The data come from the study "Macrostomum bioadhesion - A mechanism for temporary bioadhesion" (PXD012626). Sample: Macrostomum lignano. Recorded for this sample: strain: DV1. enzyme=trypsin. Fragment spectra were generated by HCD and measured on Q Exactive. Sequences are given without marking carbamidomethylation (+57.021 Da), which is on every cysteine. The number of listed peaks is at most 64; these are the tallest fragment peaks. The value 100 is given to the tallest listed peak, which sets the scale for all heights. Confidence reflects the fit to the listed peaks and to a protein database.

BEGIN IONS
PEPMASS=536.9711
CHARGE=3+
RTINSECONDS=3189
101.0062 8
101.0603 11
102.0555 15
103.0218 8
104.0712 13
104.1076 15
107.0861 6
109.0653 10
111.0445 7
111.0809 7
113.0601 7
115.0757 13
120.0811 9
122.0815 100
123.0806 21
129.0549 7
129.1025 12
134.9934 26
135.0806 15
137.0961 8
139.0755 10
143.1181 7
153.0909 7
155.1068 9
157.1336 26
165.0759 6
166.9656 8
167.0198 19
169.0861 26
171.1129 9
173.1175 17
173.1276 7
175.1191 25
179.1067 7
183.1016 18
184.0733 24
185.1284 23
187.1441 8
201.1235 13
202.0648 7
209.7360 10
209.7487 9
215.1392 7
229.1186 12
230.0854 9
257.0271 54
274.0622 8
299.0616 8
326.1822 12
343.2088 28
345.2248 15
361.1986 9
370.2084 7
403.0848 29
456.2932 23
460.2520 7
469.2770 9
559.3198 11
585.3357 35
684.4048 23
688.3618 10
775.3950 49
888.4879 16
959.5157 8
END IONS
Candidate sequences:
* VAANIVEEVVEIPAR [0.99]
Theoretical neutral mass: 1607.8883 Da
Mass error: +2.0 ppm
Share of listed intensity explained: 19%
Backbone bonds with an ion: 7 of 14
Order taken from the database: V1-A2, A3-I5, V6-V9, P13-A14
Ions assigned: immonium E (102.0555), a2 (143.1181), b2 (171.1129), y1 (175.1191), y3-17 (326.1822), y3 (343.2088), y4 (456.2932), b5 (469.2770), y5 (585.3357), y6 (684.4048)
Likely co-fragmented peptide: LAISEVDLGR (2+, m/z 536.80): b2 (185.1284), y3 (345.2248), y4 (460.2520), y5 (559.3198), y6 (688.3618), y7 (775.3950), y9 (959.5157)